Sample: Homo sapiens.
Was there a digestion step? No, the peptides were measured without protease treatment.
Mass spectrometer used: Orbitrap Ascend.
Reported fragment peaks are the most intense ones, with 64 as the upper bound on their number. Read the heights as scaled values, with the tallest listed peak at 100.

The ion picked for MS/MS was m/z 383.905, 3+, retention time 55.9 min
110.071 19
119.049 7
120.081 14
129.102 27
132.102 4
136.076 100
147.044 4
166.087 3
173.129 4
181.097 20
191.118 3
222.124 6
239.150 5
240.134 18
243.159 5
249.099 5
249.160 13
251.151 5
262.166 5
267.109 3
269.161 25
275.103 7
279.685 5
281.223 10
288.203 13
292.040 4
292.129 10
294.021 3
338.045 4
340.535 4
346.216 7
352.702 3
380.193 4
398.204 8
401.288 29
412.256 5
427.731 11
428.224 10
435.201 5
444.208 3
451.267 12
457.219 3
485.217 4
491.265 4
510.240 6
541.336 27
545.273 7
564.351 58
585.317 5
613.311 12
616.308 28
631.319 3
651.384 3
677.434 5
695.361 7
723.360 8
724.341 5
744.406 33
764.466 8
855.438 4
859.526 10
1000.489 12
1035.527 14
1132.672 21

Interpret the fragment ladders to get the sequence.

Precursor m/z = 383.905, charge = 3+, neutral mass = 1148.693 Da.

From a start of water plus a proton (19.018), the y ions read from the C-terminal end:
y1 132.102: +113.084 = L/I
y2 288.203: +156.101 = R
y3 401.288: +113.085 = L/I
y4 564.351: +163.063 = Y
y5 677.434: +113.083 = L/I
y6 764.466: +87.032 = S
Spacing between the final y ion and MH+: 385.23 = a gap, left open

These steps get as far as {385.23}SLYLRL, leaving the gaps open. Each L may be isoleucine.

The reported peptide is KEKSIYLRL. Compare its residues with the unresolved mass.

385.23 Da is KEK, whose residues add up to 385.233.
Total: 1148.692 Da calculated, 1148.693 Da from the precursor.

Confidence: firm
Explained peaks: 132.102 = y1+, 288.203 = y2+, 401.288 = y3+, 564.351 = y4+, 677.434 = y5+, 764.466 = y6+, 240.134 = b2-H2O+, 136.076 = Imm-Y
Probably mixed in: IYQKAFEHL, charge 3, m/z 383.54; its peaks: 269.161 = y2+, 398.204 = y3+, 545.273 = y4+, 616.308 = y5+, 744.406 = y6+, 1035.527 = y8+